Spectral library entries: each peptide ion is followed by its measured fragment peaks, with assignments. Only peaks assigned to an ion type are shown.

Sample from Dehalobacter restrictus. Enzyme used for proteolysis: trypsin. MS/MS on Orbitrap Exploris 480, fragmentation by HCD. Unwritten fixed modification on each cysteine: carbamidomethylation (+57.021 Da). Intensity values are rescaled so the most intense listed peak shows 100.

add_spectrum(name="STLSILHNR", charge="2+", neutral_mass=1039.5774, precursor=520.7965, peaks={110.07: (58, "Imm-H"), 161.09: (20, "a2+"), 171.08: (12, "b2-H2O+"), 173.13: (9, "LS-CO internal"), 175.12: (33, "y1+"), 187.14: (12, "TL-CO internal"), 189.09: (27, "b2+"), 201.12: (14, "LS internal"), 215.14: (5, "TL internal"), 251.15: (4, "LH internal"), 284.16: (21, "b3-H2O+"), 289.16: (10, "y2+"), 302.17: (6, "b3+"), 370.21: (14, "y6++"), 371.19: (17, "b4-H2O+"), 389.20: (8, "b4+"), 409.19: (6, "y3-NH3+"), 426.22: (34, "y3+"), 426.76: (12, "y7++"), 539.31: (59, "y4+"), 652.39: (34, "y5+"), 722.40: (8, "y6-NH3+"), 739.42: (100, "y6+"), 852.50: (38, "y7+")})
Probability: 0.99

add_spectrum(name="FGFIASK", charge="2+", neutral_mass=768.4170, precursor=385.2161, peaks={120.08: (100, "Imm-F"), 129.10: (16, "y1-H2O+"), 130.09: (11, "y1-NH3+"), 147.11: (15, "y1+"), 177.10: (4, "a2+"), 201.12: (11, "y4-NH3++"), 205.10: (3, "b2+"), 234.15: (6, "y2+"), 272.16: (3, "IAS internal"), 305.18: (7, "y3+"), 318.18: (3, "GFI internal"), 418.27: (3, "y4+"), 565.34: (3, "y5+"), 622.36: (10, "y6+")})
Probability: 0.99

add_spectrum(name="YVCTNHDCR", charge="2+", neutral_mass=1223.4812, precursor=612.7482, peaks={110.07: (49, "Imm-H"), 112.09: (25, "Imm-R-NH3"), 136.08: (100, "Imm-Y"), 175.12: (35, "y1+"), 235.14: (91, "a2+"), 263.14: (34, "b2+"), 335.15: (75, "y2+"), 481.68: (26, "y7++"), 802.33: (74, "y6+"), 962.36: (95, "y7+")})
Probability: 0.90

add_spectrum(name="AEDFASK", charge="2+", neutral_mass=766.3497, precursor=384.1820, peaks={120.08: (12, "Imm-F"), 129.10: (100, "y1-H2O+"), 130.09: (81, "y1-NH3+"), 147.11: (95, "y1+"), 173.09: (32, "a2+"), 201.09: (12, "b2+"), 234.15: (18, "y2+"), 305.18: (12, "y3+"), 452.25: (11, "y4+"), 567.28: (23, "y5+"), 696.32: (8, "y6+")})
Probability: 0.99

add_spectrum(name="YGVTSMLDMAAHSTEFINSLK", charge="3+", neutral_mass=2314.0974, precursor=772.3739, peaks={110.07: (12, "Imm-H"), 120.08: (10, "Imm-F"), 129.10: (25, "y1-H2O+"), 130.09: (7, "y1-NH3+"), 136.08: (100, "Imm-Y"), 147.11: (17, "y1+"), 157.10: (11, "GV internal"), 173.13: (8, "VT-CO internal"), 189.09: (5, "TS internal"), 191.08: (4, "SM-CO internal"), 193.10: (11, "a2+"), 201.12: (10, "VT internal"), 219.08: (8, "SM internal"), 221.09: (70, "b2+"), 240.14: (6, "GVT-H2O internal"), 258.15: (7, "GVT internal"), 260.20: (8, "y2+"), 302.12: (8, "TSM-H2O internal"), 320.13: (5, "TSM internal"), 320.16: (13, "b3+"), 347.23: (11, "y3+"), 360.16: (7, "MLD internal"), 403.20: (9, "b4-H2O+"), 421.21: (7, "b4+"), 447.19: (6, "SMLD internal"), 461.27: (17, "y4+"), 574.36: (7, "y5+"), 588.31: (8, "y10++"), 659.35: (6, "y12++"), 721.42: (10, "y6+"), 724.86: (12, "y13++"), 782.38: (12, "y14++"), 838.92: (18, "y15++"), 850.47: (5, "y7+"), 904.44: (9, "y16++"), 947.95: (24, "y17++"), 951.51: (12, "y8+"), 989.47: (11, "y18-H2O++"), 998.48: (24, "y18++"), 1038.55: (35, "y9+"), 1076.52: (7, "y20++"), 1175.61: (30, "y10+"), 1246.64: (22, "y11+"), 1317.68: (15, "y12+"), 1448.72: (6, "y13+"), 1563.75: (7, "y14+")})
Probability: 0.99

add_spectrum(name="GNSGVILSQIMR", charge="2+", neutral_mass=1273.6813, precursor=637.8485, peaks={155.05: (6, "b2-NH3+"), 172.07: (16, "b2+"), 175.12: (14, "y1+"), 199.18: (3, "IL-CO internal"), 202.08: (4, "NS internal"), 216.10: (3, "SQ internal"), 226.12: (7, "SGV-H2O internal"), 227.18: (2, "IL internal"), 241.09: (3, "b3-H2O+"), 242.08: (4, "b3-NH3+"), 242.15: (2, "QI internal"), 244.13: (9, "SGV internal"), 259.10: (6, "b3+"), 289.13: (3, "y2-NH3+"), 298.11: (9, "b4-H2O+"), 299.10: (21, "b4-NH3+"), 306.16: (6, "y2+"), 316.13: (6, "b4+"), 329.18: (3, "LSQ internal"), 357.21: (3, "SGVI internal"), 387.20: (7, "a5+"), 397.18: (5, "b5-H2O+"), 398.17: (12, "b5-NH3+"), 415.19: (7, "b5+"), 419.24: (5, "y3+"), 442.27: (4, "ILSQ internal"), 500.28: (3, "y9-NH3++"), 510.27: (2, "b6-H2O+"), 511.25: (5, "b6-NH3+"), 547.30: (8, "y4+"), 634.33: (53, "y5+"), 730.39: (2, "y6-NH3+"), 747.42: (73, "y6+"), 842.49: (3, "y7-H2O+"), 843.48: (2, "y7-NH3+"), 860.50: (100, "y7+"), 959.57: (13, "y8+"), 1016.59: (19, "y9+"), 1103.62: (12, "y10+")})
Probability: 0.99